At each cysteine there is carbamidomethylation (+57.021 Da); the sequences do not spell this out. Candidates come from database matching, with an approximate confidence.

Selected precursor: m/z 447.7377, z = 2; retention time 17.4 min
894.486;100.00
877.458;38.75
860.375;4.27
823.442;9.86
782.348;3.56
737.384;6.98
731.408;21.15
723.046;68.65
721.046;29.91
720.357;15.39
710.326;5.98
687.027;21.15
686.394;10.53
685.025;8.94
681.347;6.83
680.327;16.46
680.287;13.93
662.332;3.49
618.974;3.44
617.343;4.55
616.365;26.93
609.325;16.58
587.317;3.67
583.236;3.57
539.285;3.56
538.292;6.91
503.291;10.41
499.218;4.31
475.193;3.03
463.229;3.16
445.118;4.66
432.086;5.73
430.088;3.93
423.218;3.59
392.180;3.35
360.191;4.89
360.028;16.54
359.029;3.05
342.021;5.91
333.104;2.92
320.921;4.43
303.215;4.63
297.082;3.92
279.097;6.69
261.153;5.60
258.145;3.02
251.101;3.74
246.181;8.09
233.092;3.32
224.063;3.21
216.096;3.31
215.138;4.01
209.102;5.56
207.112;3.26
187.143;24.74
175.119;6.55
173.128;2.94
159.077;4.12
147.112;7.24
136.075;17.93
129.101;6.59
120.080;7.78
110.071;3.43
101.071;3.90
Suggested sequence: YDLAEKR 0.90
Mods: none
Elemental formula: C39H63N11O13
Calculated mass: 893.4607 Da
Precursor error: +0.2 ppm
Share of listed intensity explained: 13%
Cleavages seen: 5 of 6
Precursor neutral mass: 893.461 Da
Residues whose order the peaks leave open: A4-E5
Annotation: 175.119: y1+ | 303.215: y2+ | 503.291: y4+ | 731.408: y6+ | 279.097: b2+ | 392.180: b3+ | 720.357: b6+ | 251.101: a2+ | 136.075: immonium Y

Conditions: Material from Drosophila melanogaster was analysed. The sample: strain: S2 cells; material: nuclear extract; extract: immunoprecipitation eluate. Proteolysis was carried out with trypsin. The data come from Orbitrap Fusion Lumos.